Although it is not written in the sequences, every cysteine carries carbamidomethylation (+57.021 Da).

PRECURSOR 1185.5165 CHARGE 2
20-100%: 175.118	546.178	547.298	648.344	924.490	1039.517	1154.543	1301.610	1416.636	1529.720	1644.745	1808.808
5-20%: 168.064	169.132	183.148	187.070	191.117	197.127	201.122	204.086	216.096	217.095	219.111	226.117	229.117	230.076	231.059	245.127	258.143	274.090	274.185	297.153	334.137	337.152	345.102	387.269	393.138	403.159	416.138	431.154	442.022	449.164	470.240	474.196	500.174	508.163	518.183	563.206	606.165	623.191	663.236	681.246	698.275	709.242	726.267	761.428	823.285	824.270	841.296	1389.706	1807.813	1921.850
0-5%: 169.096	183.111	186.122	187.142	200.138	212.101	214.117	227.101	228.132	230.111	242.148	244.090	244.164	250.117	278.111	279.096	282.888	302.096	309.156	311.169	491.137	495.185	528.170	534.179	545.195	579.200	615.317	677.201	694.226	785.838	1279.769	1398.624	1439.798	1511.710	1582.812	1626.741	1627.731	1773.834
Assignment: FADDNYDIDFDDYLTCIVR
Confidence in the match: secure
PTMs: only the fixed ones
Chemical formula: C105H148N24O37S
Calculated monoisotopic mass: 2369.0158 Da
Bonds covered: 17 of 18
From protein: Calpain 9 (CAPN9, A0A671TLG5)
Measured neutral mass: 2369.018 Da
Residues whose order the peaks leave open: F1-A2
Ions assigned:
  175.118 y1
  187.070 internal-AD
  191.117 a2
  201.122 internal-DI-CO
  219.111 b2
  229.117 internal-DI
  230.076 internal-DN
  231.059 internal-DD
  250.117 internal-NY-CO
  274.185 y2
  278.111 internal-NY
  279.096 internal-YD
  302.096 internal-ADD
  334.137 b3
  345.102 internal-DDN
  387.269 y3
  393.138 internal-DNY
  416.138 internal-ADDN
  431.154 b4-H2O
  449.164 b4
  508.163 internal-DDNY
  545.195 b5-H2O
  546.178 b5-NH3
  547.298 y4
  563.206 b5
  648.344 y5
  698.275 a6
  709.242 b6-NH3
  726.267 b6
  761.428 y6
  823.285 b7-H2O
  824.270 b7-NH3
  841.296 b7
  924.490 y7
  1039.517 y8
  1154.543 y9
  1301.610 y10
  1398.624 y11-H2O
  1416.636 y11
  1511.710 y12-H2O
  1529.720 y12
  1626.741 y13-H2O
  1627.731 y13-NH3
  1644.745 y13
  1807.813 y14
  1808.808 y14 iso1
  1921.850 y15

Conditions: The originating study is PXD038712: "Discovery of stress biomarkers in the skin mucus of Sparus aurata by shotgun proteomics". Material from Sparus aurata was analysed. Experimental condition: material: skin mucus; treatment: hypoxia. Proteolysis was carried out with trypsin. Acquisition instrument: Q Exactive.